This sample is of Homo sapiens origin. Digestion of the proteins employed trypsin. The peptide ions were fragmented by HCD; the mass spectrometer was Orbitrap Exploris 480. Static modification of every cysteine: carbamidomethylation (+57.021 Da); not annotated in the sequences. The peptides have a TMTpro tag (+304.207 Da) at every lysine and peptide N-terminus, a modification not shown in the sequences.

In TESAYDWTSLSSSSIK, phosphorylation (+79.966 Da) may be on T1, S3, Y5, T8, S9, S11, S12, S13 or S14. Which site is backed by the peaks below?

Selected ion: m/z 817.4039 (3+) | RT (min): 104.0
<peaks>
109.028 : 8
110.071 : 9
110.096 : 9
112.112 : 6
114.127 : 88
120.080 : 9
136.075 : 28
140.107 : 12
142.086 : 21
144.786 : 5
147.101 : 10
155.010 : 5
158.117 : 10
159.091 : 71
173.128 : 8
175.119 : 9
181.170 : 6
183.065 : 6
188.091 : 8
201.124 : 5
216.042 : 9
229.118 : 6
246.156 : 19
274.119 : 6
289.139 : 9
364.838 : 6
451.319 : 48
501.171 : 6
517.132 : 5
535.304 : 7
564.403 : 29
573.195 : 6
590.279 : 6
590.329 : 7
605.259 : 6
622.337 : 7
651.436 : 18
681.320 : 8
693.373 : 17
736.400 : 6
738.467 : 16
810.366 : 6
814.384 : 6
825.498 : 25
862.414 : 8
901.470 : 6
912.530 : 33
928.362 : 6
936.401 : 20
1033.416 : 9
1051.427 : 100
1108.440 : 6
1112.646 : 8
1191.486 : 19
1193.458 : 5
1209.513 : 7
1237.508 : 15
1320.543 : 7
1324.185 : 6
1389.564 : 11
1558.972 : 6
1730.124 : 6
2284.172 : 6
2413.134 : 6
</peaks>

Localization to Y5 is in line with b3 at 622.337 and b4 at 693.373; localization to S3 is not. What is seen for b5 at 936.401, b6 at 1051.427 and b7 at 1237.508 fits Y5 and does not fit T8. The site that agrees with b2 at 535.304, b3 at 622.337 and b4 at 693.373 is Y5 and not T1. Y5 carries the modification: TESAY[Phospho]DWTSLSSSSIK.

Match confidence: 0.99
Ion assignments: [(136.075, "Imm-Y"), (159.091, "Imm-W"), (173.128, "int. SL-CO"), (201.124, "int. SL"), (216.042, "Imm-Y(ph)"), (451.319, "y1"), (517.132, "int. SAY[Phospho]D"), (535.304, "b2"), (564.403, "y2"), (622.337, "b3"), (651.436, "y3"), (693.373, "b4"), (738.467, "y4"), (825.498, "y5"), (912.530, "y6"), (936.401, "b5"), (1033.416, "b6-H2O"), (1051.427, "b6"), (1112.646, "y8"), (1209.513, "a7"), (1237.508, "b7"), (1320.543, "b8-H2O")]